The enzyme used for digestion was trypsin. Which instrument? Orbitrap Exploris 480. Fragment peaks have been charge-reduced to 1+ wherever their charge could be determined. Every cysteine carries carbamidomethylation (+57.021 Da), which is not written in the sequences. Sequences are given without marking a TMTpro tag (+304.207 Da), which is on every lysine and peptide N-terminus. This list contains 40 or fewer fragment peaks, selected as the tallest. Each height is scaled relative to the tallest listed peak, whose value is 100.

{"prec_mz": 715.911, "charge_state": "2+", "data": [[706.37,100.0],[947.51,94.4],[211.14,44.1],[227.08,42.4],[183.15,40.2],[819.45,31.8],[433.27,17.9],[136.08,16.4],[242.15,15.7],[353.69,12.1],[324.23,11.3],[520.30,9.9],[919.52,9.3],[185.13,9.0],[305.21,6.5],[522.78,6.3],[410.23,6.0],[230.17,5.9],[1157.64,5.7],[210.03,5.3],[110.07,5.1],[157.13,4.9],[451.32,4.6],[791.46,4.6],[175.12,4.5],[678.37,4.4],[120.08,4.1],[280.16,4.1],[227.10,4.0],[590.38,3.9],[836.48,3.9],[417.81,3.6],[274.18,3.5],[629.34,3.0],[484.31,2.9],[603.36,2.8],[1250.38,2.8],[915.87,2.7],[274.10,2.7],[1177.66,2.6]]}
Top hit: QSGELQPLLAA
Confidence: 99%
Close rivals: none
Chemical formula: C57[13C]7H108N14[15N]2O20; Intensity explained: 74%; Bonds covered: 6 of 10; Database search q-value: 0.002; Precursor neutral mass: 1429.807 Da; Specificity: one end was not made by the enzyme; Residues the ladder does not order: G3-E4, P7-L8, L9-A11
Peaks accounted for:
ion	m/z
int LA-CO	157.13
int PL-CO	183.15
int LA	185.13
int PL	211.14
int LQ	242.15
int SGE	274.10
y3	274.18
tag ion	305.21
int PLL	324.23
b1	433.27
y5	484.31
b2	520.30
a4	678.37
b4	706.37
a5	791.46
b5	819.45
a6	919.52
b6	947.51
b8	1157.64